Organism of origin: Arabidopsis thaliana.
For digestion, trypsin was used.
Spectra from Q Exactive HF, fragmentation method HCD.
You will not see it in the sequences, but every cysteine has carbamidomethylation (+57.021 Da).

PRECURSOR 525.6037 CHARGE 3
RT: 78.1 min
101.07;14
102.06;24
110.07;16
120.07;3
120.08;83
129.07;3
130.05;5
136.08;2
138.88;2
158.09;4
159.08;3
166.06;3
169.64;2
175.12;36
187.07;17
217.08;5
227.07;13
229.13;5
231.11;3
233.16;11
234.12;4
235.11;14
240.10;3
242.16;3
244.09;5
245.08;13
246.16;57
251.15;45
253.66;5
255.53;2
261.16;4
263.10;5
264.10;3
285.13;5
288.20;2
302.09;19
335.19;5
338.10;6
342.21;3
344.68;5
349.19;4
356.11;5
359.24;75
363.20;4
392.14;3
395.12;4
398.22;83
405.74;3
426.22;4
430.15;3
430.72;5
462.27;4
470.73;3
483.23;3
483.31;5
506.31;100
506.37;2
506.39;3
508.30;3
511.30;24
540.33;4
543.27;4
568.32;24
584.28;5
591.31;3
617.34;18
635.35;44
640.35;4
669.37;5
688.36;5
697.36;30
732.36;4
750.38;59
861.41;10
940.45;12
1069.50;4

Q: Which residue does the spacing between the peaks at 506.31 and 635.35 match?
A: It works out to 129.04, which fits glutamate (E) (residue mass 129.04).

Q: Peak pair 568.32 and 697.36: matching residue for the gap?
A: The observed gap, 129.04, agrees with the residue mass of glutamate (E), 129.04.

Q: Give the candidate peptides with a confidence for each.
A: LHFIGEQDEFLAR - 99%

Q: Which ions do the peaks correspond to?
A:
| m/z | ion |
|---|---|
| 101.07 | Q immonium |
| 102.06 | E immonium |
| 110.07 | H immonium |
| 120.08 | F immonium |
| 158.09 | y1-NH3+ |
| 159.08 | int(GE-CO) |
| 175.12 | y1+ |
| 187.07 | int(GE) |
| 217.08 | int(DE-CO) |
| 227.07 | int(DE-H2O) |
| 229.13 | y2-NH3+ |
| 233.16 | int(FI-CO) |
| 244.09 | int(QD) |
| 245.08 | int(DE) |
| 246.16 | y2+ |
| 251.15 | b2+ |
| 253.66 | y4++ |
| 261.16 | int(FI) |
| 285.13 | int(HF) |
| 342.21 | y3-NH3+ |
| 349.19 | b6++ |
| 359.24 | y3+ |
| 392.14 | int(DEF) |
| 398.22 | b3+ |
| 430.15 | int(GEQD) |
| 430.72 | y7-H2O++ |
| 470.73 | b8++ |
| 483.31 | a4+ |
| 506.31 | y4+ |
| 511.30 | b4+ |
| 540.33 | a5+ |
| 568.32 | b5+ |
| 617.34 | y5-H2O+ |
| 635.35 | y5+ |
| 669.37 | a6+ |
| 697.36 | b6+ |
| 732.36 | y6-H2O+ |
| 750.38 | y6+ |
| 861.41 | y7-NH3+ |
| 940.45 | b8+ |
| 1069.50 | b9+ |

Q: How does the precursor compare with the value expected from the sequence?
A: The theoretical value, m/z 525.6036, yields a relative error of +0.2 ppm.